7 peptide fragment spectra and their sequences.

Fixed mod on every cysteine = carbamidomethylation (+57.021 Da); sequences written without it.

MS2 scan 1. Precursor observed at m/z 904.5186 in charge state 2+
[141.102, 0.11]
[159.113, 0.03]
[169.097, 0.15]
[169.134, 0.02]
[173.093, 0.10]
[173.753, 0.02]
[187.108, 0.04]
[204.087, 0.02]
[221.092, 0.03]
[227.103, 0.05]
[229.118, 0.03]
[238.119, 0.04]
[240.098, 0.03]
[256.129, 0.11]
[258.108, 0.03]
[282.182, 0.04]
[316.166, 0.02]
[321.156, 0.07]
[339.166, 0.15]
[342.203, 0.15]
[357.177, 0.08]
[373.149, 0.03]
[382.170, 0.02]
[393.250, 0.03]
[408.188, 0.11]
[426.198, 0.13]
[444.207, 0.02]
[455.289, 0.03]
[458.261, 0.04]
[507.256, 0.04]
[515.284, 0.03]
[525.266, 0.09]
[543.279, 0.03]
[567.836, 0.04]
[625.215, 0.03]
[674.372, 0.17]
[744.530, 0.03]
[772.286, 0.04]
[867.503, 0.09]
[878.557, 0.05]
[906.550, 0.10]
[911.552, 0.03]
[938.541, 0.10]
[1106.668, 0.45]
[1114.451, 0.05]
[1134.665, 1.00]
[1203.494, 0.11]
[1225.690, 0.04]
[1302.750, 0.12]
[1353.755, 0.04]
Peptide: LDLLQQRAPVPASTSVL, secure, 99%
Annotated peaks:
- 141.102: int(AP-28)
- 159.113: int(SV-28)
- 169.097: int(AP)
- 187.108: int(SV)
- 229.118: b2
- 238.119: int(PAS-18)
- 256.129: int(PAS)
- 342.203: b3
- 357.177: int(PAST)
- 444.207: int(PASTS)
- 455.289: b4
- 543.279: int(PASTSV)
- 567.836: b10^2
- 674.372: y7
- 867.503: b7
- 938.541: b8
- 1106.668: a10
- 1134.665: b10
- 1225.690: y12
- 1302.750: b12
- 1353.755: y13

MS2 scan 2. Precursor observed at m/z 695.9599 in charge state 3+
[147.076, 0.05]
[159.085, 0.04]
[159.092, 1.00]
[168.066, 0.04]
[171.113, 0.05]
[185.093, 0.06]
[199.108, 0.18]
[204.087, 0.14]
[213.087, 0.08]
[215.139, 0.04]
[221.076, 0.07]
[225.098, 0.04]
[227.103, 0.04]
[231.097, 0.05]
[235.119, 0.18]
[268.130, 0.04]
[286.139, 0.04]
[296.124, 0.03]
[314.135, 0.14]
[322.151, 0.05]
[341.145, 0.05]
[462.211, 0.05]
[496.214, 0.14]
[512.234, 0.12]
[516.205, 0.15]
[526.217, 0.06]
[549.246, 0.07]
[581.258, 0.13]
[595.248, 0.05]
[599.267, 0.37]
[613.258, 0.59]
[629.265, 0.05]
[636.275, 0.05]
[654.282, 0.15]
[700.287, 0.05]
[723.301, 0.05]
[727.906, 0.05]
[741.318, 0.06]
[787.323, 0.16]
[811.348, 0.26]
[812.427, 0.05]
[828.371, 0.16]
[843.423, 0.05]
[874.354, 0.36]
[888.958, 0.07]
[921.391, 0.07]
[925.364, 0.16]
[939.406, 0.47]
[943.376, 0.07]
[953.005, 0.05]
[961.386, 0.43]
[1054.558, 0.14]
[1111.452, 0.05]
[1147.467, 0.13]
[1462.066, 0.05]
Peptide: TPSPESPDQWSSSSPHSASD, secure, 99%
Annotated peaks:
- 159.092: imm W
- 171.113: a2
- 185.093: int(PS)
- 199.108: b2
- 213.087: int(PD)
- 221.076: y2
- 225.098: int(HS)
- 227.103: int(PE)
- 235.119: int(PH)
- 268.130: b3-18
- 286.139: b3
- 296.124: int(SPE-18)
- 314.135: int(SPE)
- 322.151: int(SPH)
- 341.145: int(PDQ)
- 512.234: b5
- 516.205: y5
- 526.217: int(PESPD)
- 581.258: b6-18
- 595.248: y6-18
- 599.267: b6
- 613.258: y6
- 629.265: y12-18^2
- 700.287: y7
- 787.323: y8
- 811.348: b8
- 874.354: y9
- 921.391: b9-18
- 939.406: b9
- 943.376: y10-18
- 961.386: y10
- 1147.467: y11

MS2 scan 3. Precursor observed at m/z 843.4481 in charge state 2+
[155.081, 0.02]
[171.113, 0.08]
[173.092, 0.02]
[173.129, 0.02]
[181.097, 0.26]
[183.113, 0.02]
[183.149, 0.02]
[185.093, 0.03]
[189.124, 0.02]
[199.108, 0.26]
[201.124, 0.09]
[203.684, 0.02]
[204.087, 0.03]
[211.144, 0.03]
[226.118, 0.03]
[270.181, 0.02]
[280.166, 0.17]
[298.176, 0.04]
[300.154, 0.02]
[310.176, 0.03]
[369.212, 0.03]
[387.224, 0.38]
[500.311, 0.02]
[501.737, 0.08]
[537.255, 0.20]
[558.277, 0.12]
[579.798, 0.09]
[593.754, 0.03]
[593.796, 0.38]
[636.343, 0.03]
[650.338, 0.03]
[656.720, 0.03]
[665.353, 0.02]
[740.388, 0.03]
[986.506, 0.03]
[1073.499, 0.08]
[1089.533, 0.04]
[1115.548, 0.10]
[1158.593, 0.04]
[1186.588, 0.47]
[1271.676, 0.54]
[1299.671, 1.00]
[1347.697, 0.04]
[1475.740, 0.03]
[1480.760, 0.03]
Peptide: IPQAERYQEALPTVA, secure, 99%
Annotated peaks:
- 171.113: y2-18
- 173.129: int(TV-28)
- 181.097: int(PT-18)
- 183.113: int(TV-18)
- 183.149: a2
- 189.124: y2
- 199.108: int(PT)
- 201.124: int(TV)
- 211.144: b2
- 226.118: int(PQ)
- 280.166: int(PTV-18)
- 298.176: int(PTV)
- 369.212: y4-18
- 387.224: y4
- 500.311: y5
- 558.277: b9^2
- 593.796: b10^2
- 650.338: b11^2
- 740.388: b13-18^2
- 986.506: b8
- 1115.548: b9
- 1158.593: a10
- 1186.588: b10
- 1271.676: a11
- 1299.671: b11
- 1347.697: y12
- 1475.740: y13

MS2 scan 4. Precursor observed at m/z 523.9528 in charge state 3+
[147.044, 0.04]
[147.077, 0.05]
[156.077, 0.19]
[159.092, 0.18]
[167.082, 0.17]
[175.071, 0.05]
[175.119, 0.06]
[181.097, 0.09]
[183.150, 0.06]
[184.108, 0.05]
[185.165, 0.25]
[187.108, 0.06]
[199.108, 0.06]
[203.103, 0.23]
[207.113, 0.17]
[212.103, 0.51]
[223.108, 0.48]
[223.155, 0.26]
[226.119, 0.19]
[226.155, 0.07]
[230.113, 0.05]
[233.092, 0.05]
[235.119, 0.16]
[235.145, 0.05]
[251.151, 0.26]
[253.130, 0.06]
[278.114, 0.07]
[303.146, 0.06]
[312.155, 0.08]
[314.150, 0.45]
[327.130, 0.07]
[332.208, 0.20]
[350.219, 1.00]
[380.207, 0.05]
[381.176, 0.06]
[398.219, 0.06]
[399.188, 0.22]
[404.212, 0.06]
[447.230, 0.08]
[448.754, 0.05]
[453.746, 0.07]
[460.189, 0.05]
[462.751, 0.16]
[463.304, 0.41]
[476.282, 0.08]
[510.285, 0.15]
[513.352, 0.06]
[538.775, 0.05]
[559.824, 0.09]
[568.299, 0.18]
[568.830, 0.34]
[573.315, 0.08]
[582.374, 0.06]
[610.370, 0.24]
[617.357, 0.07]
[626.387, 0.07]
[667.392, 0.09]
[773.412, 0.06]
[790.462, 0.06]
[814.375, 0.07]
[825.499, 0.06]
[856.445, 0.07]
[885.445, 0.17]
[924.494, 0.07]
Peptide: LVHIFKPDVSPNFG, probable, 90%
Annotated peaks:
- 185.165: a2
- 223.108: y2
- 312.155: int(PDV)
- 332.208: b3-18
- 350.219: b3
- 398.219: int(HIF)
- 399.188: int(PDVS)
- 463.304: b4
- 559.824: b10-18^2
- 568.830: b10^2
- 582.374: a5
- 610.370: b5
- 617.357: b11^2
- 814.375: y8-18

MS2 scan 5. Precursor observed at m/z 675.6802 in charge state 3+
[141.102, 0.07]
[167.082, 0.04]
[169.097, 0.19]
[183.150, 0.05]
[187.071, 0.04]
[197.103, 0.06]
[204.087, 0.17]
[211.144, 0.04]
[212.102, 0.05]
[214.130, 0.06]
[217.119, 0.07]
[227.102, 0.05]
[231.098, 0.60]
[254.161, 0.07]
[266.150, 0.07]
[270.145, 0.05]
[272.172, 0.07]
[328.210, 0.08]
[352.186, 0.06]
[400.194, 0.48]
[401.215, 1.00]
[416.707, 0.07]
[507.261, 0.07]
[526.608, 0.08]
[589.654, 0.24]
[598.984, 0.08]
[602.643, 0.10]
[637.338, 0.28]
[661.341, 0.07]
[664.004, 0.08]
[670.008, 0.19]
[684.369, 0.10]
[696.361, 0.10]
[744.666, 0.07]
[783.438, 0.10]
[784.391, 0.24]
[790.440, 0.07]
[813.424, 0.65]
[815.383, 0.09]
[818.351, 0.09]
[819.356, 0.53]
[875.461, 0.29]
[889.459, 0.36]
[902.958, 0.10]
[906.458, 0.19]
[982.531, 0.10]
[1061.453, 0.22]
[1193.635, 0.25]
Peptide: GRADFREPNAQVSRPIPD, probable, 90%
Annotated peaks:
- 183.150: int(PI-28)
- 187.071: int(AD)
- 197.103: b2-17
- 211.144: int(PI)
- 212.102: int(PN)
- 214.130: b2
- 227.102: int(EP)
- 231.098: y2
- 254.161: int(RP)
- 352.186: b6^2
- 400.194: b4
- 416.707: b7^2
- 670.008: prec-17^3
- 684.369: y6
- 783.438: y7
- 784.391: b14-17^2
- 813.424: y14^2
- 815.383: b7-17
- 889.459: b16-17^2
- 906.458: y16^2
- 982.531: y9
- 1193.635: y11

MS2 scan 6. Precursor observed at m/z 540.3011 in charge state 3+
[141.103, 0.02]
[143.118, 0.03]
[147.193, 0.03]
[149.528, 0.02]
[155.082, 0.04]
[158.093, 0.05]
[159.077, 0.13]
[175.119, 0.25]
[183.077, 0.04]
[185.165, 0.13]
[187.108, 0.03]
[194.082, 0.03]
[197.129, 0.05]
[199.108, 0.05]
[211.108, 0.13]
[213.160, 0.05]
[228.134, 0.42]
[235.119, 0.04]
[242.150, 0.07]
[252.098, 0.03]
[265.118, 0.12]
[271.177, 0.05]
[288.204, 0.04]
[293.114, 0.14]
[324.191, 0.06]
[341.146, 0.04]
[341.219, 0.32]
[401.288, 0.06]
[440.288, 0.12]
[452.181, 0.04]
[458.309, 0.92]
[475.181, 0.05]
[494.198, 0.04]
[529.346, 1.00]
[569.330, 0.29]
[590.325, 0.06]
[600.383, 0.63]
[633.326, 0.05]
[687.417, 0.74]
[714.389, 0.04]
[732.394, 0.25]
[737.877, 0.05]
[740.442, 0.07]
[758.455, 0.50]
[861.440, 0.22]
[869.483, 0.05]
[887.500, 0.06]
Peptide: VQLVEYEASAAGLIR, secure, 99%
Annotated peaks:
- 158.093: y1-17
- 159.077: int(AS)
- 175.119: y1
- 185.165: int(LV-28)
- 211.108: b2-17
- 213.160: int(LV)
- 228.134: b2
- 242.150: int(QL)
- 265.118: int(EY-28)
- 271.177: y2-17
- 288.204: y2
- 293.114: int(EY)
- 324.191: b3-17
- 341.219: b3
- 401.288: y3
- 440.288: b4
- 458.309: y4
- 529.346: y5
- 569.330: b5
- 600.383: y6
- 687.417: y7
- 714.389: b6-18
- 732.394: b6
- 740.442: y8-18
- 758.455: y8
- 861.440: b7
- 869.483: y9-18
- 887.500: y9

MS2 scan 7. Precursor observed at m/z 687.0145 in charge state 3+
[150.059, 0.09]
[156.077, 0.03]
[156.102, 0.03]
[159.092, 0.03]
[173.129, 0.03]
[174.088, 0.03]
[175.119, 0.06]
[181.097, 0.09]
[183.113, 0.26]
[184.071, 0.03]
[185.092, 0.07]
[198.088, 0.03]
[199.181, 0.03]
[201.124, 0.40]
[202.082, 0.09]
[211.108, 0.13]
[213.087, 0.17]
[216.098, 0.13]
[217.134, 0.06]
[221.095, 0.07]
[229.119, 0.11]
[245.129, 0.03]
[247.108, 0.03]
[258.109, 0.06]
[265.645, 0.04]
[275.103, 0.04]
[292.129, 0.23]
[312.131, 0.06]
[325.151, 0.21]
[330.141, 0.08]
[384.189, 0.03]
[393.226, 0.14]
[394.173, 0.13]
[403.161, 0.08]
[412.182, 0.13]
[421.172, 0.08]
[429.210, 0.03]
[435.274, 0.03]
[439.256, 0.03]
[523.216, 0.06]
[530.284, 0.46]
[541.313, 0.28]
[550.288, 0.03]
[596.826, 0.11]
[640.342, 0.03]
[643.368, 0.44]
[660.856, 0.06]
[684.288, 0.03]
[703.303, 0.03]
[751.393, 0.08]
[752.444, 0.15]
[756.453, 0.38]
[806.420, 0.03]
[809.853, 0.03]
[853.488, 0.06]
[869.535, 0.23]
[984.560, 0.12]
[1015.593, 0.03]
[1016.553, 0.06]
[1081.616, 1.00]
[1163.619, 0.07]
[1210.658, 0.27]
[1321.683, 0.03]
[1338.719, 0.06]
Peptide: EVNSQYQEPDIIIHFAR, secure, 99%
Annotated peaks:
- 174.088: int(NS-28)
- 175.119: y1
- 184.071: int(NS-18)
- 185.092: int(PD-28)
- 198.088: int(SQ-18)
- 201.124: a2
- 202.082: int(NS)
- 211.108: b2-18
- 213.087: int(PD)
- 216.098: int(SQ)
- 229.119: b2
- 258.109: int(QE)
- 265.645: y4^2
- 292.129: int(QY)
- 312.131: int(NSQ-18)
- 325.151: b3-18
- 330.141: int(NSQ)
- 393.226: y3
- 403.161: int(YQE-18)
- 412.182: b4-18
- 421.172: int(YQE)
- 429.210: int(VNSQ)
- 435.274: y7^2
- 439.256: int(PDII)
- 530.284: y4
- 541.313: y9^2
- 596.826: y10-18^2
- 643.368: y5
- 660.856: y11-18^2
- 703.303: b6-18
- 751.393: y12^2
- 756.453: y6
- 806.420: y13-18^2
- 869.535: y7
- 984.560: y8
- 1081.616: y9
- 1210.658: y10
- 1321.683: y11-17
- 1338.719: y11

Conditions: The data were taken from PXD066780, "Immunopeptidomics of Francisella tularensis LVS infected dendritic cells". MHC-II (I-Ab) complexes were immunoprecipitated with Y-3P antibody, acid-eluted and cleaned by SCX and C18 solid-phase extraction. Bacterial pellets were lysed in SDC and digested with Lys-C/trypsin. Nano-LC C18 reversed phase with positive-mode HCD DDA on a Q Exactive. The peptides went into the measurement without being digested by a protease. Which instrument? Q Exactive.